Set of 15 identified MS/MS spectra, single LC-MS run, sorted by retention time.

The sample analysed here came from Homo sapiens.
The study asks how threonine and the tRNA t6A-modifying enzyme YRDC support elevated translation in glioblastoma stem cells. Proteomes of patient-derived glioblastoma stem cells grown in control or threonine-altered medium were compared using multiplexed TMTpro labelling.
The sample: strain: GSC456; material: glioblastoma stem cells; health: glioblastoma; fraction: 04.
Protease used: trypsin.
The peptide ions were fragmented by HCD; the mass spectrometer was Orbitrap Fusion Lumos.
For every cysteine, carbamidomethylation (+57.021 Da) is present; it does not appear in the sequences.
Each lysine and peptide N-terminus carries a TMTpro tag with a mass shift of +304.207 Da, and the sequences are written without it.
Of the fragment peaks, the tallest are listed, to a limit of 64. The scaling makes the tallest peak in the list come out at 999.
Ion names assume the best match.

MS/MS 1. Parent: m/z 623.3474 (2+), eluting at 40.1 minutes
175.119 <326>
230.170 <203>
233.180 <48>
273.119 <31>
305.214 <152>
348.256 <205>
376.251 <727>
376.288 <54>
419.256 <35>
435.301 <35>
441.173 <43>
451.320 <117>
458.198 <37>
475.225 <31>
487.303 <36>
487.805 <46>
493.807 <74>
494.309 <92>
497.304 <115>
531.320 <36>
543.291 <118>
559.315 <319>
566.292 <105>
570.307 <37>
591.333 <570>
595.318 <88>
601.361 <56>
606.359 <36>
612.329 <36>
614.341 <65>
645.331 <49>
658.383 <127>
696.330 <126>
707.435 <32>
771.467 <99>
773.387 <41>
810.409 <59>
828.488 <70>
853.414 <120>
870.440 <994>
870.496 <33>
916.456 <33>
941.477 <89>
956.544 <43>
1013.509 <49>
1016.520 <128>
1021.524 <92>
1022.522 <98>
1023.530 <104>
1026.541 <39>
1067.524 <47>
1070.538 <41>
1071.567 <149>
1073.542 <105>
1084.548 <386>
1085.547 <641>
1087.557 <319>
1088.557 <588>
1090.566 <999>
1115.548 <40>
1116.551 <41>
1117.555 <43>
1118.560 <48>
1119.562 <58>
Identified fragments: y1 +R = 175.119, y4 +GQD = 475.225, y6 +GL = 645.331, y8 +GA = 773.387, y9 +P = 870.440, b1 +A = 376.251, b4 +PGA = 601.361, b5 +G = 658.383, b6 +L = 771.467, b7 +G = 828.488, b8 +Q = 956.544, b9 +D = 1071.567, y2-NH3 = 273.119, y4-NH3 = 458.198, y9-NH3 = 853.414, a1 = 348.256, prec-H2O(2+) = 614.341, intact tag = 305.214
Ranked matches:
1. APGAGLGQDR [0.99]

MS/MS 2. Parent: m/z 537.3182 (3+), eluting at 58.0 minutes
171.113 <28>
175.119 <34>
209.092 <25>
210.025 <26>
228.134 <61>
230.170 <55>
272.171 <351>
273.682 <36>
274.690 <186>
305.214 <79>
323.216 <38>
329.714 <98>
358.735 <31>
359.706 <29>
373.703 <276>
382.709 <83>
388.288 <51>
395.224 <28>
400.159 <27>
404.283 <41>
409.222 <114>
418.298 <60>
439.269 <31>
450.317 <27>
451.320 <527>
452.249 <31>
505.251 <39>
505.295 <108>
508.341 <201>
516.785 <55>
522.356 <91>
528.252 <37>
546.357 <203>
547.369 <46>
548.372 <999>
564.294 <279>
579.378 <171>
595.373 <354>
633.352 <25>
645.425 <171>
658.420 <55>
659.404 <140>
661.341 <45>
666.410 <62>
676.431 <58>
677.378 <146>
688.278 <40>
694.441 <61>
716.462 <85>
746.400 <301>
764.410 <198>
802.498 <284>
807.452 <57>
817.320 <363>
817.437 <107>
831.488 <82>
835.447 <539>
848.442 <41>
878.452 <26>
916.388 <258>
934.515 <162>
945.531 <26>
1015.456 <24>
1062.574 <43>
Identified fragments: y1 +K = 451.320, y2 +P = 548.372, y2(2+) = 274.690, y3 +Q = 676.431, b3 +SGD = 564.294, b4 +I = 677.378, b5 +S = 764.410, b6 +A = 835.447, b7 +V = 934.515, b8 +Q = 1062.574, y3-H2O = 658.420, y3-NH3 = 659.404, b5-H2O = 746.400, b6-H2O = 817.437, a6 = 807.452, int AV = 171.113, int VQ = 228.134, intact tag = 305.214
Ranked matches:
1. SGDISAVQPK [0.99]

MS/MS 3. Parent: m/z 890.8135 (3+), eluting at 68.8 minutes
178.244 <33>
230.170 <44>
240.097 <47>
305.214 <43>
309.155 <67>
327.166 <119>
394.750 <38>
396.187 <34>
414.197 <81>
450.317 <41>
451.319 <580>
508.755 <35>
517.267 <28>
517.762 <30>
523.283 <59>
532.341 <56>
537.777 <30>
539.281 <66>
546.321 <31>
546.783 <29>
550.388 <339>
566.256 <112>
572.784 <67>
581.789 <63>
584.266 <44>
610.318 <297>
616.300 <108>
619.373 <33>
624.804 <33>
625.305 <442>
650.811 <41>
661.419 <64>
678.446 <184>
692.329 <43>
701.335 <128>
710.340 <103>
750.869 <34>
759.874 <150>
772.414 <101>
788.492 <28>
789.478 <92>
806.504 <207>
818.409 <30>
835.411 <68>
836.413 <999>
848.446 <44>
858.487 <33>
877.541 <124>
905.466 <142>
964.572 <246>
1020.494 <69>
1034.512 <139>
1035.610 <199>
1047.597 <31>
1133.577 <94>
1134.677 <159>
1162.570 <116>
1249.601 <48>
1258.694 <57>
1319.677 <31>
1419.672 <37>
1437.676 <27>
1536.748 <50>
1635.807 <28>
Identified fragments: y1 +K = 451.319, y2 +V = 550.388, y3 +Q = 678.446, y4 +Q = 806.504, y5 +A = 877.541, y6 +S = 964.572, y7 +A = 1035.610, y8 +V = 1134.677, b2 +SM[+15.9949] = 539.281, b3 +A = 610.318, b5 +PE = 836.413, b7 +PT = 1034.512, b8 +Q = 1162.570, b9 +S = 1249.601, b11 +ST = 1437.676, b12 +V = 1536.748, b13 +V = 1635.807, y3-NH3 = 661.419, y4-H2O = 788.492, y4-NH3 = 789.478, b3-CH4SO = 546.321, b5-CH4SO = 772.414, b5-H2O = 818.409, b11-H2O = 1419.672, int PTQ-H2O = 309.155, int PTQ = 327.166, int PTQS = 414.197, intact tag = 305.214
Ranked matches:
1. SM[+15.9949]APEPTQSSTVVASAQQVK [0.99]

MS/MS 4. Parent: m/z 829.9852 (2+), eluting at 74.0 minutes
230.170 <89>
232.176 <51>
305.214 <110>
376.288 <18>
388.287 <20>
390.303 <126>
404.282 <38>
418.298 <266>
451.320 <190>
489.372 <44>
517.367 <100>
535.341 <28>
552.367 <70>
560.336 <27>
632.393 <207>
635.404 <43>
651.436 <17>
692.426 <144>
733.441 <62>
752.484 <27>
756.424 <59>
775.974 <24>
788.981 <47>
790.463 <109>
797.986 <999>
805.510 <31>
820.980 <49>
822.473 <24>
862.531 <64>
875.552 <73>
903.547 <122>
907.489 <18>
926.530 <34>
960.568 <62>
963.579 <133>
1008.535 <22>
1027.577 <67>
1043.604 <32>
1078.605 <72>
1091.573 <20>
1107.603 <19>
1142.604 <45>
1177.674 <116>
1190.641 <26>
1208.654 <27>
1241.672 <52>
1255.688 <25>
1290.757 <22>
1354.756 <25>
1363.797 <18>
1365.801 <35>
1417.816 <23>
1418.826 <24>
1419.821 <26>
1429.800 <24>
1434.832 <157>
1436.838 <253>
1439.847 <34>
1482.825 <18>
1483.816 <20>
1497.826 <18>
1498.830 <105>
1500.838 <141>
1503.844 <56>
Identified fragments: y1 +K = 451.320, y3 +TV = 651.436, y4 +T = 752.484, y8 = 1255.688, b1 +V = 404.282, b5 = 907.489, b6 +T = 1008.535, b8 +TV = 1208.654, b7-H2O = 1091.573, b8-H2O = 1190.641, a1 = 376.288, prec-H2O(2+) = 820.980, intact tag = 305.214
Ranked matches:
1. VTECLTTVK [0.85]

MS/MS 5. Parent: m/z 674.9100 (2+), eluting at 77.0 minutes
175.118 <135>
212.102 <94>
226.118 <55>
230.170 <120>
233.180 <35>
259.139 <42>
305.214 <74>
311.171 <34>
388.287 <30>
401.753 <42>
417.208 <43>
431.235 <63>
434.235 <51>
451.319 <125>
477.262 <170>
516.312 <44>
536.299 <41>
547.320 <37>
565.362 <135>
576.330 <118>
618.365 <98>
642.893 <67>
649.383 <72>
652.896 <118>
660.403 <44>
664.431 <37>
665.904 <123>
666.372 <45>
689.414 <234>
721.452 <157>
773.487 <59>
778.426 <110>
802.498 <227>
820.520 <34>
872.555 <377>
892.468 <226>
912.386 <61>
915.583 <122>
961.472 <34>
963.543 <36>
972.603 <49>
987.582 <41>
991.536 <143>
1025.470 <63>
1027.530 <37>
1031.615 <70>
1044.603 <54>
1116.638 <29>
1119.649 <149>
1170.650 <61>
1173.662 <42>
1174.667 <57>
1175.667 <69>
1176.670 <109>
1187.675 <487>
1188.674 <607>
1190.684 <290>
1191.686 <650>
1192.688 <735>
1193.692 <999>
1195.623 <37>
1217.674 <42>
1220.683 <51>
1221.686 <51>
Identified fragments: y1 +R = 175.118, y4 +GTT = 434.235, y5 +I = 547.320, y6 +L = 660.403, y7 +I = 773.487, y8 +V = 872.555, y9 +D = 987.582, b2 +GD = 477.262, b3 +V = 576.330, b4 +I = 689.414, b5 +L = 802.498, b6 +I = 915.583, b7 +G = 972.603, y2-NH3 = 259.139, y4-NH3 = 417.208, prec-H2O(2+) = 665.904, intact tag = 305.214
Ranked matches:
1. GDVILIGTTR [0.99]
Further peaks fit a co-eluting peptide: SGSLENVPNVGVNK (3+, m/z 674.72): y1 = 451.319, b3 = 536.299, y2 = 565.362, b4 = 649.383, y3 = 664.431, y4 = 721.452, b5 = 778.426, y5 = 820.520, b6 = 892.468, b7 = 991.536, y7 = 1031.615

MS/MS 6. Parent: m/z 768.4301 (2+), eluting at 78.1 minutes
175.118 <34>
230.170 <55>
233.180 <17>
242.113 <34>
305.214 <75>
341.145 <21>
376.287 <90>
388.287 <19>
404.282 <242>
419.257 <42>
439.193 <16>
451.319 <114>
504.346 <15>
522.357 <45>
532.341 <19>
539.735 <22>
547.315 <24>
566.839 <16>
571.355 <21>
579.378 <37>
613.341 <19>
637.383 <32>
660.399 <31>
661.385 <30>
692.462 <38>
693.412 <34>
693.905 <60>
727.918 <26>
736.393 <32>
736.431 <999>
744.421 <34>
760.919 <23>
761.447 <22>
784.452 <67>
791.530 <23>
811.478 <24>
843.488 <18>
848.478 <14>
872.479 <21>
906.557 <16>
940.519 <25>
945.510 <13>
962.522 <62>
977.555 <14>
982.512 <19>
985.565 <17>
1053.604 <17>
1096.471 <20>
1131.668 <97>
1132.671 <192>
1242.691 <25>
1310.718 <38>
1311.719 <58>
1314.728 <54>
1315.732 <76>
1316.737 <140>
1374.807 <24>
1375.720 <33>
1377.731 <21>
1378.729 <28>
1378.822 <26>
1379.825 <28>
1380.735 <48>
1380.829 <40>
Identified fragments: y1 +R = 175.118, b1 +N = 419.257, b2 +I = 532.341, b3 +E = 661.385, y7-CH4SO = 811.478, y8-CH4SO = 940.519, y9-CH4SO = 1053.604, b5-CH4SO = 872.479, b6-CH4SO = 985.565, a2 = 504.346, prec-CH4SO(2+) = 736.431, intact tag = 305.214
Ranked matches:
1. NIEM[+15.9949]QLQAIR [0.90]
Further peaks fit a co-eluting peptide: VPQDVLQK (2+, m/z 767.98): y1 = 451.319, y2 = 579.378, y3 = 692.462, b4 = 744.421, y4 = 791.530, b5 = 843.488, y5 = 906.557, y7 = 1131.668

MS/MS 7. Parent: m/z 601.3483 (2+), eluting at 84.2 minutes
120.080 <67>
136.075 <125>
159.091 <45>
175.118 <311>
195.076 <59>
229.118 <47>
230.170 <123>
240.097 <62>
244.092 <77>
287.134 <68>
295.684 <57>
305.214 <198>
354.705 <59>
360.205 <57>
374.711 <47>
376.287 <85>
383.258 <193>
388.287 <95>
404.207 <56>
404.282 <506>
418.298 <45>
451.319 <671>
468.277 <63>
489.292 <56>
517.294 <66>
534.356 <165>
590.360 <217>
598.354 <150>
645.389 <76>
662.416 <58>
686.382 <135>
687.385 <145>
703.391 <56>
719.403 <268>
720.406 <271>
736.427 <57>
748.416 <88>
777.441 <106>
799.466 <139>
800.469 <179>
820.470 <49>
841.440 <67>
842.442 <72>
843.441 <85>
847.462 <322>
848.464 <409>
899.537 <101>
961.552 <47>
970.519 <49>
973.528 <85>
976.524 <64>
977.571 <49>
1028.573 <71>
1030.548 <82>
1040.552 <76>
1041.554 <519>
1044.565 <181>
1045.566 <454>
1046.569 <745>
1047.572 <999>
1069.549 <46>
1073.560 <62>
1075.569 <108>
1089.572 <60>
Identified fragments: y1 +R = 175.118, b1 +Y = 468.277, b3 +FA = 686.382, b4 +L = 799.466, y2-NH3 = 287.134, imm(F) = 120.080, imm(Y) = 136.075, intact tag = 305.214
Ranked matches:
1. YFALVER [0.90]
Further peaks fit a co-eluting peptide: VWEQIDQM[+15.9949]K (3+, m/z 601.00): y1 = 451.319, b2 = 590.360, y2 = 598.354, b3 = 719.403, y4 = 841.440, b4 = 847.462, b6 = 1075.569

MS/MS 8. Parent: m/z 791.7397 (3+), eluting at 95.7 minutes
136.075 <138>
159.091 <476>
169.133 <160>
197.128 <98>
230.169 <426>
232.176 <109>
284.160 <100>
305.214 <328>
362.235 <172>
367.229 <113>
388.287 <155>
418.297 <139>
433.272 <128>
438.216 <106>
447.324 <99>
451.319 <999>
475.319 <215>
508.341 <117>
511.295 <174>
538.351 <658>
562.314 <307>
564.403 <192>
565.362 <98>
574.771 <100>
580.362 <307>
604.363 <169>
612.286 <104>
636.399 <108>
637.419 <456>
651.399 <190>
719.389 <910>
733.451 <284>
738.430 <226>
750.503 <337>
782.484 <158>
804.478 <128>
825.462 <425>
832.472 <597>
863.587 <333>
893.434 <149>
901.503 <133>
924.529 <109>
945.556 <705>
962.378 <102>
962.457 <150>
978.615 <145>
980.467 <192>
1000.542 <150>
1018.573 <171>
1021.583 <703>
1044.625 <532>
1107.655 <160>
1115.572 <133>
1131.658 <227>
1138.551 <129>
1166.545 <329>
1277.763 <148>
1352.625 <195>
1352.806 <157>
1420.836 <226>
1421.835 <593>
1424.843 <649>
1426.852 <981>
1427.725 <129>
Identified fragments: y1 +K = 451.319, y2 +E = 580.362, y3 +A = 651.399, y4 +S = 738.430, y5 +S = 825.462, y6 +V = 924.529, y7 +P = 1021.583, y7(2+) = 511.295, b1 +Q = 433.272, b2 +E = 562.314, b5 +PSM[+15.9949] = 893.434, b6 +S = 980.467, b7 +W = 1166.545, b8 +W = 1352.625, b6-H2O = 962.457, a7 = 1138.551, int PVS = 284.160, imm(W) = 159.091, intact tag = 305.214
Ranked matches:
1. QEPSM[+15.9949]SWWPVSSAEK [0.99]
Further peaks fit a co-eluting peptide: GIEDIIVSK (2+, m/z 791.49): b2 = 475.319, y2 = 538.351, b3 = 604.363, y3 = 637.419, b4 = 719.389, y4 = 750.503, b5 = 832.472, y5 = 863.587, b6 = 945.556, y6 = 978.615, b7 = 1044.625, y7 = 1107.655, b8 = 1131.658

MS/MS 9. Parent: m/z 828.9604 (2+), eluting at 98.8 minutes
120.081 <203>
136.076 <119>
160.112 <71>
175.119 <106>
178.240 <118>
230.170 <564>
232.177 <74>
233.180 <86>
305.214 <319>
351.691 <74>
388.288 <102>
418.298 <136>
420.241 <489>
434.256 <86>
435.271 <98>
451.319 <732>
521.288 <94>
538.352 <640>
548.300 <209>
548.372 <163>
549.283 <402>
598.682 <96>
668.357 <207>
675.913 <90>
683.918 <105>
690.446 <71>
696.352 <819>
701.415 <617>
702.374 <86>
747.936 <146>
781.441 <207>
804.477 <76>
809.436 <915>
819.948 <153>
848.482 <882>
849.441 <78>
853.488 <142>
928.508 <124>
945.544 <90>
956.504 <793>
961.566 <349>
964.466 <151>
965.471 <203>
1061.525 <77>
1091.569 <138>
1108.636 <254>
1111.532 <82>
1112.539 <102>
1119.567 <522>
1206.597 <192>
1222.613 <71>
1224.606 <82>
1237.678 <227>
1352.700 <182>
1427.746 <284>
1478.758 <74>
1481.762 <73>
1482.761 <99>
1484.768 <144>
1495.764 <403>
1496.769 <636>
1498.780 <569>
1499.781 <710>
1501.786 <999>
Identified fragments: y1 +K = 451.319, y2 +S = 538.352, y3 +Y = 701.415, y4 +F = 848.482, y5 +I = 961.566, y6 +F = 1108.636, y7 +E = 1237.678, b1 +D = 420.241, b2 +E = 549.283, b3 +F = 696.352, b4 +I = 809.436, b5 +F = 956.504, b6 +Y = 1119.567, b7 +S = 1206.597, a2 = 521.288, a3 = 668.357, a4 = 781.441, a5 = 928.508, a6 = 1091.569, prec-H2O(2+) = 819.948, imm(F) = 120.081, imm(Y) = 136.076, intact tag = 305.214
Ranked matches:
1. DEFIFYSK [0.99]

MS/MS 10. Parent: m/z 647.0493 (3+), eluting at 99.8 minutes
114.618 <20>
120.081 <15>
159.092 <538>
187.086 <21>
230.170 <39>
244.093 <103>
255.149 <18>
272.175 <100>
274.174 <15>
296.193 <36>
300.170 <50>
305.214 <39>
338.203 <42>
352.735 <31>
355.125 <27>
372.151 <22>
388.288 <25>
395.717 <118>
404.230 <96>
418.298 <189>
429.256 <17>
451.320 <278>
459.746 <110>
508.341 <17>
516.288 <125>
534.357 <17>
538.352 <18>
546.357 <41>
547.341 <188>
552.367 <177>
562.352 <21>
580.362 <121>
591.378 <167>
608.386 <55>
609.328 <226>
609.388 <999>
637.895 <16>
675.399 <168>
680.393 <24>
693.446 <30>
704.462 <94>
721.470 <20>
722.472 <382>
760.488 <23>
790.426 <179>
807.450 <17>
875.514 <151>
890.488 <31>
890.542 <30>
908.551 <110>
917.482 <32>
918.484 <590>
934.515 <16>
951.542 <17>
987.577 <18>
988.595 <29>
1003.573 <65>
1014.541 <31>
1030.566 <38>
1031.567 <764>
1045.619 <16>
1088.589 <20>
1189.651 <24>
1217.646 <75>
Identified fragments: y1 +K = 451.320, y2 +E = 580.362, y3 +L = 693.446, y6 +GSN = 951.542, b1 +L = 418.298, b2 +Q = 546.357, b4 +TL = 760.488, b5 +D = 875.514, b6 +I = 988.595, b7 +G = 1045.619, y2-H2O = 562.352, y6-NH3 = 934.515, intact tag = 305.214
Ranked matches:
1. LQTLDIGSNLEK [0.90]
Further peaks fit a co-eluting peptide: LEQDQLWIGTK (3+, m/z 647.04): b2 = 547.341, y2 = 552.367, y3 = 609.388, b3 = 675.399, y4 = 722.472, b4 = 790.426, y5 = 908.551, b5 = 918.484, b6 = 1031.567, b7 = 1217.646

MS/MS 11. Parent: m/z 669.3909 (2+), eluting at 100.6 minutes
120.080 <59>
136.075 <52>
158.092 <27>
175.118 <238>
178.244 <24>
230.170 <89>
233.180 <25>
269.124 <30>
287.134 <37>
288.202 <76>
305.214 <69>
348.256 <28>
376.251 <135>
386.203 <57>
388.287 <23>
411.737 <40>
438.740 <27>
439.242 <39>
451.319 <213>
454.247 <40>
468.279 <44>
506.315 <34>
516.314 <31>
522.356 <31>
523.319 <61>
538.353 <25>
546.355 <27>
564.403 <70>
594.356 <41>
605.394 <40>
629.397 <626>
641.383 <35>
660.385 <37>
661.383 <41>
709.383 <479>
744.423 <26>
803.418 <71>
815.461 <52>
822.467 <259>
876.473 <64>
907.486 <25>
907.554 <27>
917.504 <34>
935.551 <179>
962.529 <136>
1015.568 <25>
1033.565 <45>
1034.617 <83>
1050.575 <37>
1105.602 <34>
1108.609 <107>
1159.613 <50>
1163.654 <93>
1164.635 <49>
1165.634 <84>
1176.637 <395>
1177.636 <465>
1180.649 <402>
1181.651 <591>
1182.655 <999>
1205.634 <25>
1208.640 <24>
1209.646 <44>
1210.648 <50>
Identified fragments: y1 +R = 175.118, y4 +LVE = 516.314, y5 +L = 629.397, y6 +D = 744.423, y7 +A = 815.461, y8 +F = 962.529, b1 +A = 376.251, b2 +F = 523.319, b3 +A = 594.356, b4 +D = 709.383, b5 +L = 822.467, b6 +L = 935.551, b7 +V = 1034.617, b8 +E = 1163.654, y1-NH3 = 158.092, y2-NH3 = 287.134, y3-NH3 = 386.203, a1 = 348.256, a6 = 907.554, prec-H2O(2+) = 660.385, imm(F) = 120.080, intact tag = 305.214
Ranked matches:
1. AFADLLVER [0.99]

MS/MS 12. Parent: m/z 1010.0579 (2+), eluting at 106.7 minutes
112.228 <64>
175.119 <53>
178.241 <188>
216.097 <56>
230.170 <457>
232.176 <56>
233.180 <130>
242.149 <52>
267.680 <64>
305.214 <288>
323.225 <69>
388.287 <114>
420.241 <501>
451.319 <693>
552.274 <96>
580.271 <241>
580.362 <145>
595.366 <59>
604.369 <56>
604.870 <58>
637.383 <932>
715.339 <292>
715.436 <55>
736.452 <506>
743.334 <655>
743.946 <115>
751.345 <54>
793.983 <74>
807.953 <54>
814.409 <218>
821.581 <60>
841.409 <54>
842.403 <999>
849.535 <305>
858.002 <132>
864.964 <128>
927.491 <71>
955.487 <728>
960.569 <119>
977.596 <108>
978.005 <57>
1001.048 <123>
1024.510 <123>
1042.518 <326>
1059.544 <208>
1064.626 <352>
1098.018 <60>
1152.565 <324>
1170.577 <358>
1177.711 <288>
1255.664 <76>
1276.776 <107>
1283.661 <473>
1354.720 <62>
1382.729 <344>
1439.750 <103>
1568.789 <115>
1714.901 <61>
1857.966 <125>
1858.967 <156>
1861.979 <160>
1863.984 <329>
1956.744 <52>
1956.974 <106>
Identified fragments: y1 +K = 451.319, y2 +E = 580.362, y3 +G = 637.383, y4 +V = 736.452, y5 +L = 849.535, y6 +Q = 977.596, y7 +S = 1064.626, y8 +L = 1177.711, y9 +V = 1276.776, b1 +D = 420.241, b2 +C = 580.271, b3 +Y = 743.334, b4 +V = 842.403, b5 +L = 955.487, b6 +S = 1042.518, b7 +Q = 1170.577, b8 +L = 1283.661, b9 +V = 1382.729, b10 +G = 1439.750, b11 +E = 1568.789, y6-NH3 = 960.569, b6-H2O = 1024.510, b7-H2O = 1152.565, a2 = 552.274, a3 = 715.339, a4 = 814.409, a5 = 927.491, a8 = 1255.664, prec-H2O(2+) = 1001.048, int SQ = 216.097, int QL = 242.149, intact tag = 305.214
Ranked matches:
1. DCYVLSQLVGEK [0.99]

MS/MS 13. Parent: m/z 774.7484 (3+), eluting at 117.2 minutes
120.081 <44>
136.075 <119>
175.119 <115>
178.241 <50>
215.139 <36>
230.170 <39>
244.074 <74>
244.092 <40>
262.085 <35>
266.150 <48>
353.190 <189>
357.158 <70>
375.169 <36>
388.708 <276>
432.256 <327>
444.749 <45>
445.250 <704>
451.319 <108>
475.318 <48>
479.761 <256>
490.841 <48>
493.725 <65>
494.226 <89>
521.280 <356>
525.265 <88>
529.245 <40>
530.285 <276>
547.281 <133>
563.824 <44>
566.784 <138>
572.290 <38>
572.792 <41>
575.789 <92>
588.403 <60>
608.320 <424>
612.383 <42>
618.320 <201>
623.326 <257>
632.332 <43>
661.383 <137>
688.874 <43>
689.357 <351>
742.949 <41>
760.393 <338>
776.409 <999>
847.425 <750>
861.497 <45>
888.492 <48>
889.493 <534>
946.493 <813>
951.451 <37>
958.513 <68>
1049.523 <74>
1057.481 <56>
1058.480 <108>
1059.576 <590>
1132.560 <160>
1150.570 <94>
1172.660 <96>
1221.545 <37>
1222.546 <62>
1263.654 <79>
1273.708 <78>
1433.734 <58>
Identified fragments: y1 +R = 175.119, y4 +SAV = 432.256, y5 +D = 547.281, y6 +A = 618.320, y7 +A = 689.357, y8 +A = 760.393, y9 +S = 847.425, y10 +V = 946.493, y11 +I = 1059.576, y12 +L = 1172.660, y13 +T = 1273.708, y14 +C = 1433.734, b3 +TSD = 608.320, b5 +PA = 776.409, b6 +L = 889.493, b7 +C = 1049.523, b8 +T = 1150.570, b9 +L = 1263.654, b8-H2O = 1132.560, a6 = 861.497, int TL = 215.139, int CT-H2O = 244.074, int CT = 262.085, int LCT-H2O = 357.158, int LCT = 375.169
Ranked matches:
1. TSDPALCTLIVSAAADSAVR [0.99]

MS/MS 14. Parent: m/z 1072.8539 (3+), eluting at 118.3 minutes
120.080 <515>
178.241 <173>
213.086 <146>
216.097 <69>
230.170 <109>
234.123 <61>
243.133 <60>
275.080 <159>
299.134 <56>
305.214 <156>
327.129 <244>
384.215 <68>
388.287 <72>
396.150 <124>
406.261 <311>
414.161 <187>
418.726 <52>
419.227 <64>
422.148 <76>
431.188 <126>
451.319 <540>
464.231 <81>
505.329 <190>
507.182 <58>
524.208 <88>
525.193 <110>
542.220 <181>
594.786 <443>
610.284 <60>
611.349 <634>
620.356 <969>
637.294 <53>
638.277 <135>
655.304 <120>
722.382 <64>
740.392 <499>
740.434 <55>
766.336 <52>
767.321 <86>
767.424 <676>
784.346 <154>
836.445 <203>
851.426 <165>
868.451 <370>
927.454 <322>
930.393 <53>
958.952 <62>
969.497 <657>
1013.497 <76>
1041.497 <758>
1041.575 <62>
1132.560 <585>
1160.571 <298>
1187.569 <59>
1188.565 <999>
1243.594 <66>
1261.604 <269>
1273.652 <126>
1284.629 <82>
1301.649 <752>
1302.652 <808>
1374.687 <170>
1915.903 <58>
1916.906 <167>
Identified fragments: y1 +K = 451.319, y2 +C = 611.349, y3 +E = 740.392, y4 +Q = 868.451, y5 +T = 969.497, y6 +Y = 1132.560, y7 +E = 1261.604, y8 +L = 1374.687, y13 = 1915.903, b1 +T = 406.261, b2 +V = 505.329, b3 +D = 620.356, b4 +F = 767.424, b5 +C = 927.454, b6 +N = 1041.497, b7 +F = 1188.565, b8 +I = 1301.649, y3-H2O = 722.382, y4-NH3 = 851.426, y7-H2O = 1243.594, b8-NH3 = 1284.629, a6 = 1013.497, a7 = 1160.571, a8 = 1273.652, int PD = 213.086, int SQ = 216.097, int LE = 243.133, int CN = 275.080, int PDN = 327.129, int PDNS = 414.161, int FCN = 422.148, int PDNSQ = 542.220, int PDNSQL = 655.304, imm(F) = 120.080, intact tag = 305.214, b8 13C = 1302.652
Ranked matches:
1. TVDFCNFIPDNSQLEYTQECK [0.99]

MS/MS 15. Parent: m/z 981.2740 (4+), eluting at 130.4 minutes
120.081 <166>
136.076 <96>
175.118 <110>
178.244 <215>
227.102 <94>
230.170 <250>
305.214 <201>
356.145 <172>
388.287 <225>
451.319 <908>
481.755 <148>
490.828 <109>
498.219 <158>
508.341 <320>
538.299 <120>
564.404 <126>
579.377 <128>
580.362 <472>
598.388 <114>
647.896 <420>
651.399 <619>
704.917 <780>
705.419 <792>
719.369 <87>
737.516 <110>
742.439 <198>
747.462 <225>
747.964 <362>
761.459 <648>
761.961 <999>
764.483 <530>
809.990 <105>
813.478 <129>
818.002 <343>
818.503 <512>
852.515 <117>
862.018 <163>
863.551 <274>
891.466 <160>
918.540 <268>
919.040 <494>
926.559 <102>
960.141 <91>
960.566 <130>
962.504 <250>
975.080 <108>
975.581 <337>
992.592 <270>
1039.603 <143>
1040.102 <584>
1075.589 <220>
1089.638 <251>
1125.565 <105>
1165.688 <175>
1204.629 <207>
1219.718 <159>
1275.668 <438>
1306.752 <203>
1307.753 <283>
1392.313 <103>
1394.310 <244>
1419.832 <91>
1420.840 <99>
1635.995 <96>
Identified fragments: y1 +K = 451.319, y2 +G = 508.341, y3 +A = 579.377, y4 +Y = 742.439, y5 +A = 813.478, y6 +L = 926.559, y9 +PAA = 1165.688, b5 = 891.466, b6 +A = 962.504, b7 +I = 1075.589, b8 +E = 1204.629, b9 +A = 1275.668, imm(Y) = 136.076, intact tag = 305.214
Ranked matches:
1. CGQQLAIEAPVDADLVSTVPESATPAALAYAGK [0.90]